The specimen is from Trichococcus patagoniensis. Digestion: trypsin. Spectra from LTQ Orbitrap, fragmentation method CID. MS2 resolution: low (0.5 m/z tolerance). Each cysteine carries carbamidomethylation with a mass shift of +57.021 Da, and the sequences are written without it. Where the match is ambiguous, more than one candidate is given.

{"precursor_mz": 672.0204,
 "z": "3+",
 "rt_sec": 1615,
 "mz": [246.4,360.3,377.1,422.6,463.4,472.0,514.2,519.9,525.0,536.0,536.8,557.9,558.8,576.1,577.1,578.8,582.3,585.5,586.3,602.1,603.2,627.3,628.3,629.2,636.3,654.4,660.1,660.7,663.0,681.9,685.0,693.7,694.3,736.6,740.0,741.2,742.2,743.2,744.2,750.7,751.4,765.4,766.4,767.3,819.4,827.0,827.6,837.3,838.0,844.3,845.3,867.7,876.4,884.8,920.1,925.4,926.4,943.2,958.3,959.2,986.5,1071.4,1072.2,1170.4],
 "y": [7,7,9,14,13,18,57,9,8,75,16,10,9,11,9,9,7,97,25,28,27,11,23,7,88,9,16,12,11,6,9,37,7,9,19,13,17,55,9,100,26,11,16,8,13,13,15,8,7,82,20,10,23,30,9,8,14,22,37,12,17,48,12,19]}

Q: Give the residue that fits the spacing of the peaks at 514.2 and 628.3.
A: Here the gap is 114.1, a match for asparagine (N) with its residue mass of 114.0.

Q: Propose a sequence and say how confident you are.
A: YVNPKDAGLLVTDNPGNAR
Probability: 0.99

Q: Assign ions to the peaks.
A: b(3) 377.1; y(8)++ 422.6; y(9)++ 472.0; y(5) 514.2; b(10)++ 536.0; y(11)++ or b(11)++ 585.5; b(5) 602.1; b(12)-H2O++ 627.3; y(6) 628.3; y(6) M+1 629.2; b(12)++ 636.3; b(13)++ 693.7; y(7) 743.2; y(7) M+1 744.2; b(14)++ 750.7; y(8) 844.3; b(17)++ 884.8; y(9)-H2O 925.4; y(18)++ or y(9)-NH3 926.4; y(9) 943.2; b(9) 958.3; b(9) M+1 959.2; b(10) 1071.4; b(10) M+1 1072.2; b(11) 1170.4